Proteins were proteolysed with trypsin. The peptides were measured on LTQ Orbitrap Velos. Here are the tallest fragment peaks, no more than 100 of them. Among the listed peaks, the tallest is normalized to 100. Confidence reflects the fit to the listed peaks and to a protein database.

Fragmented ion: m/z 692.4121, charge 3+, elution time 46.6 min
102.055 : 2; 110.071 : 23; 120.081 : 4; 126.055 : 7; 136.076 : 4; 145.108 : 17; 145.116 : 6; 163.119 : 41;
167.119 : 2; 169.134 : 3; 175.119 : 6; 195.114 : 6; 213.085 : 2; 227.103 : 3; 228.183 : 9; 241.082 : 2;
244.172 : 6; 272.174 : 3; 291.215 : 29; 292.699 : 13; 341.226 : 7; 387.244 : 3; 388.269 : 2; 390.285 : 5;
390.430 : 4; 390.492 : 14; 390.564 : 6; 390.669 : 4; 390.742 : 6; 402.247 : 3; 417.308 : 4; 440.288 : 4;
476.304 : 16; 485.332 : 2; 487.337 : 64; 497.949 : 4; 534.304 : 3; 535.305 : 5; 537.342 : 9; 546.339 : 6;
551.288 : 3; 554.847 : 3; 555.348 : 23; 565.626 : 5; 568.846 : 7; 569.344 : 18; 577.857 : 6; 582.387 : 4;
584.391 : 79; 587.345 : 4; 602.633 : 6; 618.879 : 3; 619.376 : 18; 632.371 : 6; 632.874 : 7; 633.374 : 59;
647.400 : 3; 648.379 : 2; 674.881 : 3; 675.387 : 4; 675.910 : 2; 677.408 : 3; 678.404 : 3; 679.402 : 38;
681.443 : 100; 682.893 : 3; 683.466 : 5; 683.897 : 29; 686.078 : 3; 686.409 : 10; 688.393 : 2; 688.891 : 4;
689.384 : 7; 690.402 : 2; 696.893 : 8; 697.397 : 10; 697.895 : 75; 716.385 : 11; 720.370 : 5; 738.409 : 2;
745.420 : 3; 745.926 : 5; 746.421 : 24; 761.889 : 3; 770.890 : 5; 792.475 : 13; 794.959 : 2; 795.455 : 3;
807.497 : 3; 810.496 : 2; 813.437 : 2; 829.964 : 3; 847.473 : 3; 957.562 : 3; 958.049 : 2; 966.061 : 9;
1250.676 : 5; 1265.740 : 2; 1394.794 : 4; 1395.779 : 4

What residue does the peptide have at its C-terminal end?
K (lysine).

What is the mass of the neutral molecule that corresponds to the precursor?
That works out to 2074.214 Da: (m/z − 1.00728) × 3.

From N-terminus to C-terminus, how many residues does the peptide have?
Peptide length = 12 residues.

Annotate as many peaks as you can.
681.443 → y5
584.391 → y4
697.895 → b7^2
487.337 → y3
633.374 → b6^2
679.402 → b3
291.215 → y1
746.421 → b8^2
569.344 → b5^2
476.304 → b4^2
292.699 → y4^2
792.475 → y6-H2O
716.385 → K[iTRAQ4plex]WQE internal
686.409 → precursor-H2O^3
341.226 → y5^2
689.384 → b7-NH3^2
244.172 → y3^2
195.114 → PP internal
535.305 → FDK[iTRAQ4plex] internal
390.285 → y2
587.345 → K[iTRAQ4plex]WQ internal
688.891 → b7-H2O^2
417.308 → b1
1394.794 → b7
120.081 → F immonium
829.964 → y11^2
227.103 → EP internal
690.402 → y9-NH3^2
1265.740 → b6
167.119 → PP-CO internal
102.055 → E immonium

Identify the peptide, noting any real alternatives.
[iTRAQ4plex]-K[iTRAQ4plex]FDK[iTRAQ4plex]WQEPPPVK[iTRAQ4plex]
Estimated probability: 0.99

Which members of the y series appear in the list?
y1, y2, y3, y4, y5 and y11.

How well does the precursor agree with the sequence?
The calculated m/z comes out at 692.4094, for an error of +4.0 ppm.

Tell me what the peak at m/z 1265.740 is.
That peak, m/z 1265.740, is b6: the first 6 residues (KFDKWQ), charge 1+.